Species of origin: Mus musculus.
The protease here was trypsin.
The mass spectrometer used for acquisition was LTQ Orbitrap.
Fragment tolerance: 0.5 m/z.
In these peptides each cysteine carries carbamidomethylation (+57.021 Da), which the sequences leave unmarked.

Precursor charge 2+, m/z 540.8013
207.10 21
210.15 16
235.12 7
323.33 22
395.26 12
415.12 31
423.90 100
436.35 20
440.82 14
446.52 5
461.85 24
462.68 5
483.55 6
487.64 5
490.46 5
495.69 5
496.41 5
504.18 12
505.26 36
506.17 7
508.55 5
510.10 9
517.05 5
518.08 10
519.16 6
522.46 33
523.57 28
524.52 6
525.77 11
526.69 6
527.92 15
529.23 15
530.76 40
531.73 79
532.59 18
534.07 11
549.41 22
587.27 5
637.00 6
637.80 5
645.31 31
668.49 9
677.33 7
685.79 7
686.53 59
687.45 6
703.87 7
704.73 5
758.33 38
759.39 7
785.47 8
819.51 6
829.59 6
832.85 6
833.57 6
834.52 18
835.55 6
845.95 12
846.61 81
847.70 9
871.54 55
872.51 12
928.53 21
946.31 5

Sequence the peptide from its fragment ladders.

The neutral mass of the precursor (m/z 540.8013, 2+) is 1079.588 Da.

For the y series, read from the C-terminus and start from water plus a proton (19.018):
y ion 210.15: +191.13 = a stretch that the mass alone does not identify
y ion 323.33: +113.18 = L/I
y ion 436.35: +113.02 = L/I
y ion 549.41: +113.06 = L/I
y ion 686.53: +137.12 = H
y ion 846.61: +160.08 = C(+57.02)
Spacing between the final y ion and MH+: 233.99 = a gap (could be A + Y, or F + S, or H + P, or M(+15.99) + S, in either order)

Reading from the N-terminal end, the b series starts at a proton (1.007):
b2 235.12: +234.11 = a gap (could be A + Y, or F + S, or H + P, or M(+15.99) + S, in either order)
b3 395.26: +160.14 = C(+57.02)
b5 645.31: +250.05 = a gap (could be H + L/I, or S + Y, in either order)
b6 758.33: +113.02 = L/I
b7 871.54: +113.21 = L/I
b8 928.53: +56.99 = G
Final b -> MH+ less water: 134.05 = a stretch that the mass alone does not identify

So far the sequence reads [gap 234.11]CHLLLG[gap 134.05], with masses in place of the unread parts. Leu and Ile weigh the same, so both are written L.

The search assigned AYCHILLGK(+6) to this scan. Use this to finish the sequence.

234.11: AY, 234.100 by calculation
134.05: K(+6), 134.115 by calculation
The peptide's calculated mass is 1079.589 Da.

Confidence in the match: 99%
Explained peaks: 207.10 (a(2)), 210.15 (y(2)), 235.12 (b(2)), 323.33 (y(3)), 395.26 (b(3)), 423.90 (y(7)(2+)), 436.35 (y(4)), 505.26 (y(8)(2+)), 531.73 (precursor-H2O(2+)), 549.41 (y(5)), 645.31 (b(5)), 668.49 (y(6)-H2O), 686.53 (y(6)), 687.45 (y(6) M+1), 758.33 (b(6)), 759.39 (b(6) M+1), 829.59 (y(7)-NH3), 846.61 (y(7)), 847.70 (y(7) M+1), 871.54 (b(7)), 872.51 (b(7) M+1), 928.53 (b(8))